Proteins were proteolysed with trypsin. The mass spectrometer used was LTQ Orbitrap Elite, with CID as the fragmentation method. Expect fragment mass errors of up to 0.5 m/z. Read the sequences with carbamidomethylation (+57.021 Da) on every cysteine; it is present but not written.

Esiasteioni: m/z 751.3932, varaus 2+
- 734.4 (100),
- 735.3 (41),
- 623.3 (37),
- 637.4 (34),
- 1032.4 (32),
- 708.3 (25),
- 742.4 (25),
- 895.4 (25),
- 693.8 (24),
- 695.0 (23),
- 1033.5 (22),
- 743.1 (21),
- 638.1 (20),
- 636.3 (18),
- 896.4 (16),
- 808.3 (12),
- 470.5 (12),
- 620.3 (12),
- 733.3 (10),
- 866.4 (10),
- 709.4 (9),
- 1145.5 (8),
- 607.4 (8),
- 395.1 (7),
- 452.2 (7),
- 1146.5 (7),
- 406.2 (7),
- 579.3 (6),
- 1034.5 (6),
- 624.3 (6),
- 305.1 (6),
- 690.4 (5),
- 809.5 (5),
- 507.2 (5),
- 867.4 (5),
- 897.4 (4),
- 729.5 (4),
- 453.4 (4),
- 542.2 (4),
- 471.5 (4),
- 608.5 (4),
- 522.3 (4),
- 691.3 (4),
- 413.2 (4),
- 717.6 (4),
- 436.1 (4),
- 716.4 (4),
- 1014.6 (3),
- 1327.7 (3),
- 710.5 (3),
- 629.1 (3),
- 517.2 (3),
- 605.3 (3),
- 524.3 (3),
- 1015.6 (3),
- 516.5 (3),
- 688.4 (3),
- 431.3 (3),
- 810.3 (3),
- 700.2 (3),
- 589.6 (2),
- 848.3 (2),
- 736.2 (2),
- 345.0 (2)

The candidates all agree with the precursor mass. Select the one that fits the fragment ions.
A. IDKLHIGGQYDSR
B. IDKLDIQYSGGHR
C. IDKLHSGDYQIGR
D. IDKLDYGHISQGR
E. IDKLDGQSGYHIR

Candidate C.

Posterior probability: 0.99
Assignments: y5 = 636.3 | y7 = 808.3 | y8 = 895.4 | y9 = 1032.4 | y10 = 1145.5 | y11^2+ = 637.4 | b5 = 607.4 | b8 = 866.4 | b12 = 1327.7 | b4-H2O = 452.2 | a5 = 579.3 | b7-H2O or y6-H2O = 733.3 | b7-NH3 or y6-NH3 = 734.4 | precursor-H2O^2+ = 742.4 | precursor-NH3^2+ = 743.1 | b5 isotope = 608.5 | b8 isotope = 867.4 | y8 isotope = 896.4 | y9 isotope = 1033.5 | y10 isotope = 1146.5